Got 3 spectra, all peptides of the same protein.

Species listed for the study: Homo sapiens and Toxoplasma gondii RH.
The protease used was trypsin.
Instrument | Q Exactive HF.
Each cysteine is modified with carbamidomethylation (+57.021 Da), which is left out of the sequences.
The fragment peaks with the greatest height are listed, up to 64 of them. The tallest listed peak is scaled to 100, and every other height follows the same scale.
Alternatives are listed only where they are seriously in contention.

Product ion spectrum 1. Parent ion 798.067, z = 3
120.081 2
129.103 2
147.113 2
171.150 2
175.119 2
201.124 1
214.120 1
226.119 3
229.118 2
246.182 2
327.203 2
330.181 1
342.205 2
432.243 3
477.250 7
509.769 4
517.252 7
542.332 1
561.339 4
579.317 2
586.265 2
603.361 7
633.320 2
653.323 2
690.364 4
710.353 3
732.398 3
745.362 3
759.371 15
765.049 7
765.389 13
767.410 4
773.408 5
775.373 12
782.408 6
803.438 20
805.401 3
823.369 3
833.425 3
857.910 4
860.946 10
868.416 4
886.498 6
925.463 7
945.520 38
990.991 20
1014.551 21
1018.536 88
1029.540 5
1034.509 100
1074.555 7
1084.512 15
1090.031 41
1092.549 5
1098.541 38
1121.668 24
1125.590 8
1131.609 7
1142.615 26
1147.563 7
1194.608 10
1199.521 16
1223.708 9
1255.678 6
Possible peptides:
* VPQSMEDAALRPIFEEFGEVK (0.99)
Identified fragments:
- 120.08: imm(F)
- 129.10: y1-H2O
- 147.11: y1
- 246.18: y2
- 432.24: y4
- 579.32: y5
- 732.40: y12(2+)
- 765.05: y20(3+)
- 765.39: y20(3+)+i
- 803.44: y14(2+)
- 860.95: y15(2+)
- 925.46: y16(2+)
- 990.99: y17(2+)
- 1034.51: y18(2+)
- 1090.03: y19-NH3(2+)
- 1098.54: y19(2+)
- 1194.61: y10

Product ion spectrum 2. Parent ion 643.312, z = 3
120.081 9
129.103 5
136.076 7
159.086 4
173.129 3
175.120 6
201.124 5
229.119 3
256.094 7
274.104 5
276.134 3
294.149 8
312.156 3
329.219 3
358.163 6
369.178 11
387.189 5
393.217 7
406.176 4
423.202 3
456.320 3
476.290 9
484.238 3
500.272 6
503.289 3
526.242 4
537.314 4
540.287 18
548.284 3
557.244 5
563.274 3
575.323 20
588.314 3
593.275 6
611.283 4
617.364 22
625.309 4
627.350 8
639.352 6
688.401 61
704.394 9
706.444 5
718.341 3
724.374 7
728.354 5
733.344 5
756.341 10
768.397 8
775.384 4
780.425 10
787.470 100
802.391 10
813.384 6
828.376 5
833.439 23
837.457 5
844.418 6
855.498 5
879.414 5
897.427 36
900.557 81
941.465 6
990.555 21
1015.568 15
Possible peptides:
* QFFSTYGTVEEVFVM[Oxidation]K (0.99)
Identified fragments:
- 120.08: imm(F)
- 129.10: y1-H2O
- 136.08: imm(Y)
- 276.13: b2
- 294.15: y2
- 329.22: y3-CH4SO
- 393.22: y3
- 406.18: b3-NH3
- 423.20: b3
- 476.29: y4-CH4SO
- 540.29: y4
- 593.28: b5-H2O
- 611.28: b5
- 639.35: y5
- 704.39: y6-CH4SO
- 756.34: b6-H2O
- 768.40: y6
- 833.44: y7-CH4SO

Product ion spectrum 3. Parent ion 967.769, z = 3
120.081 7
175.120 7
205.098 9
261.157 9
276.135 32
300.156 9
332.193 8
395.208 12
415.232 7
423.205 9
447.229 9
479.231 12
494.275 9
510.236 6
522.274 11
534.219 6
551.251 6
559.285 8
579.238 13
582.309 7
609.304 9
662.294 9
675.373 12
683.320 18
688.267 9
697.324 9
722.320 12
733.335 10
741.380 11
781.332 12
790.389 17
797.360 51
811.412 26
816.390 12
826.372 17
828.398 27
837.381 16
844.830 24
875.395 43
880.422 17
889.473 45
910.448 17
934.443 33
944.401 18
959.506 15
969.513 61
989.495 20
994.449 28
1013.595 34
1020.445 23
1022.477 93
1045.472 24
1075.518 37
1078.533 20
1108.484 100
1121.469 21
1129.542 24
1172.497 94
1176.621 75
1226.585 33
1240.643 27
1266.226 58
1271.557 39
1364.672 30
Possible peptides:
* GFAFVSYDNVESAATAVNNM[Oxidation]NGFM[Oxidation]AGGK (0.99)
Identified fragments:
- 120.08: imm(F)
- 205.10: b2
- 261.16: y3
- 276.14: b3
- 332.19: y4
- 395.21: a4
- 415.23: y5-CH4SO
- 423.21: b4
- 479.23: y5
- 494.28: a5
- 522.27: b5
- 609.30: b6
- 683.32: y7
- 722.32: y14(2+)
- 797.36: y8
- 944.40: y9
- 994.45: y10-CH4SO
- 1108.48: y11-CH4SO
- 1172.50: y11
- 1271.56: y12

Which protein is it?
CELF family protein, putative (BN1205_059020, A0A0F7UNU4, Toxoplasma gondii).

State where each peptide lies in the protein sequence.
VPQSMEDAALRPIFEEFGEVK (44-64), QFFSTYGTVEEVFVMK (155-170), GFAFVSYDNVESAATAVNNMNGFMAGGK (387-414).

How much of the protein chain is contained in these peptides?
14% coverage, from 65 of 475 residues.